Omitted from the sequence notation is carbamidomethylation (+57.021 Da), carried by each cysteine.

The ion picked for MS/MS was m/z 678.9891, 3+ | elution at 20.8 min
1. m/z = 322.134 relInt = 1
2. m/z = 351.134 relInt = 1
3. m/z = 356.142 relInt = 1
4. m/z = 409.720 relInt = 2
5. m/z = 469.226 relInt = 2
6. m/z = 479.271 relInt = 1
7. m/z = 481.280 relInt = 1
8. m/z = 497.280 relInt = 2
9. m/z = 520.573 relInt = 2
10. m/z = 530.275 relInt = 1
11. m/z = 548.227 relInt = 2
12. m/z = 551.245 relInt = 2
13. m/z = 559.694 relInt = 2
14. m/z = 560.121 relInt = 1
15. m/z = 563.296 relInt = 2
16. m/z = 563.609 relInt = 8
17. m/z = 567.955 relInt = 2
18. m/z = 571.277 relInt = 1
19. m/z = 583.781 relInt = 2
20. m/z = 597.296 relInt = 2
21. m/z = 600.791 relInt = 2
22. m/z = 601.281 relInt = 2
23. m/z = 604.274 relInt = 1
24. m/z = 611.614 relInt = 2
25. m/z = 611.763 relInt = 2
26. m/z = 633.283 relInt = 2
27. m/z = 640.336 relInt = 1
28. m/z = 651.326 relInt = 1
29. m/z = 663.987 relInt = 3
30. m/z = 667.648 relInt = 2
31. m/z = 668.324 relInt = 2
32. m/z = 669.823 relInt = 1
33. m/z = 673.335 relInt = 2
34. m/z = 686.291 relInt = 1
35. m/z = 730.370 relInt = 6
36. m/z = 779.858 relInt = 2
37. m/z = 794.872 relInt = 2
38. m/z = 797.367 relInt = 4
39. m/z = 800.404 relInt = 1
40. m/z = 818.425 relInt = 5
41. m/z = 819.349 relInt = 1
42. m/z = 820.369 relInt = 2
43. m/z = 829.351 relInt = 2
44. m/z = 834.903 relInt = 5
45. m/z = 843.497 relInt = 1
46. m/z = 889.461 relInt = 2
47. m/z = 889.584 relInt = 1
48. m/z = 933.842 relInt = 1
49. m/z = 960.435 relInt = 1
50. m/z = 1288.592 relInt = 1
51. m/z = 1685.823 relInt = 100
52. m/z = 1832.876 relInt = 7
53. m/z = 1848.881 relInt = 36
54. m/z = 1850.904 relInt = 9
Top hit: GEYPEEIQAEAPSHHVNK - 90%
Modified residues: none
Molecular formula: C88H131N25O31
Calculated mass: 2033.9443 Da
Error: +0.6 ppm
Matched intensity: 65%
Bond coverage: 6 of 17
Taxon: Caulobacter vibrioides
Order taken from the database: G1-E2, P4-E5, E6-E10, P12-H14, H15-K18
Peak annotations: 1685.823 y15, 1848.881 y16, 730.370 y13^2, 818.425 y7, 834.903 y15-17^2, 600.791 y11-17^2, 668.324 int(PEEIQA), 469.226 int(PEEI), 889.461 y8, 409.720 y7^2, 497.280 y4, 356.142 int(PEE), 479.271 y4-18

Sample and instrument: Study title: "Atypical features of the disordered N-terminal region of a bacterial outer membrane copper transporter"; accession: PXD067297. The origin of the sample is Caulobacter vibrioides NA1000. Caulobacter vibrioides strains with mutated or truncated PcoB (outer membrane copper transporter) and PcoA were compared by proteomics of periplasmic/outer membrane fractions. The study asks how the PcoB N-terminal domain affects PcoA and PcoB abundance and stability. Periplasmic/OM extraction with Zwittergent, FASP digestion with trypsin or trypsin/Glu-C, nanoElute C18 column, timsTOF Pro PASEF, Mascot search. Sample conditions: strain: NA1000; medium: PYE. Protein digestion was performed with trypsin. Acquisition instrument: timsTOF Pro.